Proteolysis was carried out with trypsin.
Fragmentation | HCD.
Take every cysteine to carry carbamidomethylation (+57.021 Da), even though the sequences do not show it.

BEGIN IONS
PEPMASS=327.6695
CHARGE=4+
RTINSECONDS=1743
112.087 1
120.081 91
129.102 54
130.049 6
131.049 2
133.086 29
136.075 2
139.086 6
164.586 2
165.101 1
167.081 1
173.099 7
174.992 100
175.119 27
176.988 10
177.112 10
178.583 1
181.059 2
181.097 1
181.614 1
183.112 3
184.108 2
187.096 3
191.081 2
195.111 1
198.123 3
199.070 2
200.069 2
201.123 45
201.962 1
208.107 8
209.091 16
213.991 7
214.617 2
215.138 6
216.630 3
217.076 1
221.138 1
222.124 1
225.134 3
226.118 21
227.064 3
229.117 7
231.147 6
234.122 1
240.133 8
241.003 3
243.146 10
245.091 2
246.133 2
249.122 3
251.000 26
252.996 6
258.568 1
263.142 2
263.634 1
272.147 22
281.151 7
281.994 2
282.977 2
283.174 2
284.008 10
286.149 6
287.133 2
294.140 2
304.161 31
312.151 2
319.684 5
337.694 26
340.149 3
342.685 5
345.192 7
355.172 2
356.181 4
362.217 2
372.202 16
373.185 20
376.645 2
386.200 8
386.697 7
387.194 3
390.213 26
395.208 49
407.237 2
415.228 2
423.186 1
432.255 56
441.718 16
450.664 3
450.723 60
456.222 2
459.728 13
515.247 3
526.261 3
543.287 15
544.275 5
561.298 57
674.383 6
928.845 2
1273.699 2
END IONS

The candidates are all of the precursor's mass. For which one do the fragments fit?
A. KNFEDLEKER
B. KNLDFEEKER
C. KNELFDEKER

Which one? A, KNFEDLEKER. b and y ions matched to peaks: 12 for A, 7 for B and 8 for C.

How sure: 0.99
Identified fragments:
112.087: Imm-R-NH3
120.081: Imm-F
175.119: y1
187.096: b3-NH3 2+
201.123: internal DL-CO
216.630: y3 2+
225.134: b2-H2O
226.118: b2-NH3
229.117: internal DL
243.146: b2
272.147: y4-H2O 2+
281.151: y4 2+
286.149: y2-H2O
287.133: y2-NH3
304.161: y2
337.694: y5 2+
362.217: a3
372.202: b3-H2O
373.185: b3-NH3
386.200: y6-H2O 2+
386.697: y6-NH3 2+
390.213: b3
395.208: y6 2+
415.228: y3-NH3
432.255: y3
450.723: y7-H2O 2+
459.728: y7 2+
543.287: y4-H2O
544.275: y4-NH3
561.298: y4
674.383: y5